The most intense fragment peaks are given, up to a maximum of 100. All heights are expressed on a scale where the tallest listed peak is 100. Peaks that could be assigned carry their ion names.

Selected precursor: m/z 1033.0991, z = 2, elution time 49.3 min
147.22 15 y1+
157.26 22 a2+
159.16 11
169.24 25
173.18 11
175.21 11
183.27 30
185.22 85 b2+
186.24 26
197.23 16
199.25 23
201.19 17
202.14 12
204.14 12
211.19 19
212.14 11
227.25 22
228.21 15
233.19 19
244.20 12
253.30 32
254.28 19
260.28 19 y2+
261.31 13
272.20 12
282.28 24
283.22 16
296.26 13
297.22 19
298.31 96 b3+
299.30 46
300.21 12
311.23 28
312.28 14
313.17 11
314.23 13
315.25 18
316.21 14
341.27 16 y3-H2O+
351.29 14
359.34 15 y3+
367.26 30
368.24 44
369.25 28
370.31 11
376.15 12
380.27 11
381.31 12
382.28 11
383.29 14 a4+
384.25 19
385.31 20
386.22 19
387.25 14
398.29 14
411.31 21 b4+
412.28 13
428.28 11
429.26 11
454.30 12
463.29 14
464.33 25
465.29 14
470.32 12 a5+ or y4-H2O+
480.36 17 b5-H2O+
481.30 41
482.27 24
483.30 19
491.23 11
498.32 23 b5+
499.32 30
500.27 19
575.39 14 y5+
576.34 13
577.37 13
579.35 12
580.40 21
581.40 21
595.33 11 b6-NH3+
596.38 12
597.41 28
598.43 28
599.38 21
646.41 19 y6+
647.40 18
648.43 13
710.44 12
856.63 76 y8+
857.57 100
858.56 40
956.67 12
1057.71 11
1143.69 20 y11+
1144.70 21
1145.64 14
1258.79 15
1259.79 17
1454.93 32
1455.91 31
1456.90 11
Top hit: IAIISNPVNSTVPIASEVLK (prob. 99%)
Chemical formula: C93H161N23O29
Bonds covered: 11 of 19
Protein match: Malate dehydrogenase (408950, A0A7M7R6T1)
Location: 140-159
Precursor neutral mass: 2064.184 Da
Order taken from the database: I1-A2, N6-N9, S10-V12, P13-I14, S16-E17

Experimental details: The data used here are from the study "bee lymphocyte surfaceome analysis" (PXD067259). Sample organism: Apis mellifera. Recorded for this sample: material: hemocytes; extract: cell-surface tryptic shaving peptides. The digestion used trypsin. These are HCD spectra acquired on Orbitrap Exploris 240. Fragments were measured at unit resolution, so match them within 0.5 m/z.